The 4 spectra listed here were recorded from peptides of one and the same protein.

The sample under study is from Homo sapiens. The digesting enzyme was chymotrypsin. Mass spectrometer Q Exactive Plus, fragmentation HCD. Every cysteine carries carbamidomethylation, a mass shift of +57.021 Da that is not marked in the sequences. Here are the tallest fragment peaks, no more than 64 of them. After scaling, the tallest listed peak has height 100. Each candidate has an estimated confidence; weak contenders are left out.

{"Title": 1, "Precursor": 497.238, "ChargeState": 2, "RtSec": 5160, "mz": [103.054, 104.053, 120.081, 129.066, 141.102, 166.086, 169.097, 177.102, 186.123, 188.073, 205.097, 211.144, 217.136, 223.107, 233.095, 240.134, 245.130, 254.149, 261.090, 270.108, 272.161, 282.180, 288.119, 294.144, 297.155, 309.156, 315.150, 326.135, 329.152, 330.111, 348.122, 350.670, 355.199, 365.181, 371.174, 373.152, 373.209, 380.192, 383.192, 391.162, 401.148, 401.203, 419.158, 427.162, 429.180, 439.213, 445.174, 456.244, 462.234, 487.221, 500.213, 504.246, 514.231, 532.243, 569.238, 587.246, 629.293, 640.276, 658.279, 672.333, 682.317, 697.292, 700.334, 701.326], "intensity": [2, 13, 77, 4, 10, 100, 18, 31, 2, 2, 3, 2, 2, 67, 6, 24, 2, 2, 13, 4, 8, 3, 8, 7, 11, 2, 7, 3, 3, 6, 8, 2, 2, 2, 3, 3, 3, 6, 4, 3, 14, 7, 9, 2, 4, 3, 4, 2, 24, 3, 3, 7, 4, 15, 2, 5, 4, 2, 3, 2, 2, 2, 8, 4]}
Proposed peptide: MESALPAAGF, 0.99
Explained peaks: 104.053: Imm-M | 120.081: Imm-F | 129.066: internal AG | 141.102: internal PA-CO | 166.086: y1+ | 169.097: internal PA | 205.097: y2-H2O+ | 211.144: internal LP | 223.107: y2+ | 233.095: a2+ | 240.134: internal PAA | 254.149: internal SAL-H2O | 261.090: b2+ | 270.108: internal ESA-H2O | 272.161: internal SAL | 282.180: internal ALP | 288.119: internal ESA | 294.144: y3+ | 297.155: internal PAAG | 330.111: b3-H2O+ | 348.122: b3+ | 365.181: y4+ | 391.162: a4+ | 401.148: b4-H2O+ | 401.203: internal ESAL | 419.158: b4+ | 462.234: y5+ | 504.246: a5+ | 514.231: b5-H2O+ | 532.243: b5+ | 629.293: b6+ | 672.333: a7+ | 682.317: b7-H2O+ | 700.334: b7+

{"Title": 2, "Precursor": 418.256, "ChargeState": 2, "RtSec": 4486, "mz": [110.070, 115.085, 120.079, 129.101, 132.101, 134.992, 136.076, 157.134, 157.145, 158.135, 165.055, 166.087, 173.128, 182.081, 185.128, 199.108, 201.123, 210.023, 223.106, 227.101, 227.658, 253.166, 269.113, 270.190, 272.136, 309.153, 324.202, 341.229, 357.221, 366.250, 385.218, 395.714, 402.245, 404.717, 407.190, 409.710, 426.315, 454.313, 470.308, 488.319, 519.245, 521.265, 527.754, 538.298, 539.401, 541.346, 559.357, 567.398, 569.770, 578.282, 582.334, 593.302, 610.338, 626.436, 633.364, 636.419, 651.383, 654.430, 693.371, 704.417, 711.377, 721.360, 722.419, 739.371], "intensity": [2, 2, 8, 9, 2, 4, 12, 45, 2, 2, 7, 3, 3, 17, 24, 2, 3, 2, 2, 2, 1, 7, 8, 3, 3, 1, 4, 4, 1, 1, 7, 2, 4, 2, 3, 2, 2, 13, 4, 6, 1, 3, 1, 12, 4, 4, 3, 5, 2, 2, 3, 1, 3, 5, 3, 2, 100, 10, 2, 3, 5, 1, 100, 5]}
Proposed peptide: LALRISY, 0.98
Explained peaks: 136.076: Imm-Y | 157.134: a2+ | 158.135: a2+ isotope | 173.128: internal IS-CO | 182.081: y1+ | 185.128: b2+ | 201.123: internal IS | 227.658: b4++ | 269.113: y2+ | 270.190: internal LR | 341.229: internal ALR | 357.221: internal RIS | 426.315: a4+ | 454.313: b4+ | 470.308: internal LRIS | 538.298: y4+ | 539.401: a5+ | 567.398: b5+ | 626.436: a6+ | 636.419: b6-H2O+ | 651.383: y5+ | 654.430: b6+ | 722.419: y6+

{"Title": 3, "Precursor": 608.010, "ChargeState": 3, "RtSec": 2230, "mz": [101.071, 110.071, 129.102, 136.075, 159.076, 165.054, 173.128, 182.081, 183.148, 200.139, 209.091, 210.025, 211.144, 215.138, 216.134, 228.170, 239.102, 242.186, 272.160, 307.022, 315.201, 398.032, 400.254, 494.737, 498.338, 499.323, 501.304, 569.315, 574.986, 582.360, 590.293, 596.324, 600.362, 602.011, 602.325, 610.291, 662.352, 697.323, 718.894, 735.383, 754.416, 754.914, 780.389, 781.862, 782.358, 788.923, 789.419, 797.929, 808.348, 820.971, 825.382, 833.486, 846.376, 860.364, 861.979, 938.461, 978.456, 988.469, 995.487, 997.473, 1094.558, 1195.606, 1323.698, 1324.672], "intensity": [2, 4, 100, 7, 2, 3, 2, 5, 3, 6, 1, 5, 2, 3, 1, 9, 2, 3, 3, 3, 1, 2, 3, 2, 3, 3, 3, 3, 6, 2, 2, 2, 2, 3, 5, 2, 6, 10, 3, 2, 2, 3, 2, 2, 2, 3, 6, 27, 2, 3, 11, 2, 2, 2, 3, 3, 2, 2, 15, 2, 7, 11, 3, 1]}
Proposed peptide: VKSAIKTVGLQSRTNGY, 0.99
Explained peaks: 101.071: Imm-Q | 136.075: Imm-Y | 159.076: internal SA | 182.081: y1+ | 211.144: b2-NH3+ | 216.134: internal KS | 228.170: b2+ | 239.102: y2+ | 242.186: internal IK | 272.160: internal SAI | 315.201: b3+ | 400.254: internal KSAI | 499.323: b5+ | 574.986: y16+++ | 602.011: prec-H2O+++ | 610.291: y5+ | 662.352: y12++ | 697.323: y6+ | 718.894: y13++ | 754.416: y14++ | 754.914: y14++ isotope | 788.923: y15-H2O++ | 789.419: y15-NH3++ | 797.929: y15++ | 808.348: y7-NH3+ | 820.971: b16++ | 825.382: y7+ | 861.979: y16++ | 938.461: y8+ | 978.456: y9-NH3+ | 995.487: y9+ | 1094.558: y10+ | 1195.606: y11+ | 1323.698: y12+

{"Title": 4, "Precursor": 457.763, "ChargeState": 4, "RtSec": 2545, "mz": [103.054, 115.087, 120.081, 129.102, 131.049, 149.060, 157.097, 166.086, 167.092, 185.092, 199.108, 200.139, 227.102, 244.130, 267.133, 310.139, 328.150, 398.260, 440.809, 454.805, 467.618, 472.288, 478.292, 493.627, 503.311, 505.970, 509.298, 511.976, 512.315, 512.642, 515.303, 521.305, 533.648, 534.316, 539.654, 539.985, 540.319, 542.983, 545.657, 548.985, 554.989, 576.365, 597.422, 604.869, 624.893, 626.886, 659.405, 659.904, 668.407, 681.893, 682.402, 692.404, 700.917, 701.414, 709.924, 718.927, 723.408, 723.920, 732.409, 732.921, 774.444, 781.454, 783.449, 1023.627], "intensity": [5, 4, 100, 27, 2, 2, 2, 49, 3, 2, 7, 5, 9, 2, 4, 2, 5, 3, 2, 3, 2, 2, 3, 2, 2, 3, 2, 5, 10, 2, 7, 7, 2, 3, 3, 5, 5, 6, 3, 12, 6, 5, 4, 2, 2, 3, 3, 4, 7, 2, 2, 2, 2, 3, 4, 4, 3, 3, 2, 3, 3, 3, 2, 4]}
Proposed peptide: AKIRKPTLDKPSPETF, 0.99
Explained peaks: 120.081: Imm-F | 157.097: internal PS-CO | 166.086: y1+ | 185.092: internal PS | 199.108: internal PT | 200.139: b2+ | 227.102: internal PE | 244.130: internal DK | 267.133: y2+ | 310.139: internal PET-H2O | 328.150: internal PET | 398.260: b7++ | 454.805: b8++ | 478.292: b13+++ | 503.311: b9-H2O++ | 512.315: b9++ | 521.305: b14+++ | 554.989: b15+++ | 576.365: b10++ | 597.422: b5+ | 624.893: b11++ | 659.405: b12-H2O++ | 659.904: b12-H2O++ isotope | 668.407: b12++ | 781.454: b14++ | 1023.627: b9+

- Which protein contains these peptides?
  Very-long-chain 3-oxoacyl-CoA reductase (HSD17B12, Q53GQ0).

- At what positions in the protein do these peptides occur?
  MESALPAAGF (1-10), LALRISY (22-28), AKIRKPTLDKPSPETF (240-255), VKSAIKTVGLQSRTNGY (256-272).

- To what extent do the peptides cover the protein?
  50 of the 312 residues, or 16%.